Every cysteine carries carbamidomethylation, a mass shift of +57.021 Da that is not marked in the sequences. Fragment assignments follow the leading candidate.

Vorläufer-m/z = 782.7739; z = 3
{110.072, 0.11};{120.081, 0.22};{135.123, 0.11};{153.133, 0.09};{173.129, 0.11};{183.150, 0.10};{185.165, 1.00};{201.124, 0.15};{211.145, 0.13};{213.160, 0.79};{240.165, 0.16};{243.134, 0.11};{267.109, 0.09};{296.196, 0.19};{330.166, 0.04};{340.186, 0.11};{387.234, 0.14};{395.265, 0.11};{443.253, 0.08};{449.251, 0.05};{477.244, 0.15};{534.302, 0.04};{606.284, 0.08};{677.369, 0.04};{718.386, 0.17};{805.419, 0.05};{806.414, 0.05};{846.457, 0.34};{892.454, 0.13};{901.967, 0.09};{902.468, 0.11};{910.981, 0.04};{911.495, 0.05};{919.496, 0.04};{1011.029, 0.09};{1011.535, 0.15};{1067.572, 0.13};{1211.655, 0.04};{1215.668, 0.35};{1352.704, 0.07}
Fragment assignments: 153.13 -> y1; 240.17 -> y2; 387.23 -> y3; 534.30 -> y4; 718.39 -> y6; 805.42 -> y7; 892.45 -> y8; 1215.67 -> y11; 846.46 -> y15++; 910.98 -> y16++; 1011.03 -> y18++; 1067.57 -> y19++; 213.16 -> b2; 135.12 -> y1-H2O; 901.97 -> y16-H2O++; 902.47 -> y16-NH3++; 395.27 -> b4-H2O; 185.17 -> a2; 173.13 -> int LS-CO; 183.15 -> int PL-CO; 201.12 -> int LS; 211.15 -> int PL; 243.13 -> int LE; 267.11 -> int EH; 330.17 -> int SLE; 340.19 -> int LEP; 443.25 -> int LSLE; 477.24 -> int PLEH; 110.07 -> immonium H; 120.08 -> immonium F; 1011.54 -> y18++ M+1
Best candidate: IVLSLEPLEHPLISSPSFFSK[Label:13C(6)], almost certain, 99%
Elemental formula: C105[13C]6H174N24O31
Matched intensity: 90%
Cleavages seen: 12 of 20
Protein: Telomere-associated protein RIF1 (Rif1, Q6PR54)
Location: 449-469
Taxon: Mus musculus
Order not fixed by the main ion series: I1-V2, S4-L5, P7-H10, P11-I13, P16-S17

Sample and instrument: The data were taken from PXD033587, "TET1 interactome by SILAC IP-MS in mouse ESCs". Material from Mus musculus was analysed. Sample details: material: embryonic stem cells; silac mix: Tet1 FLAG IP (light) vs empty vector IP (heavy). The proteins were cleaved with trypsin. The spectra come from LTQ Orbitrap Velos, and fragmentation was by HCD.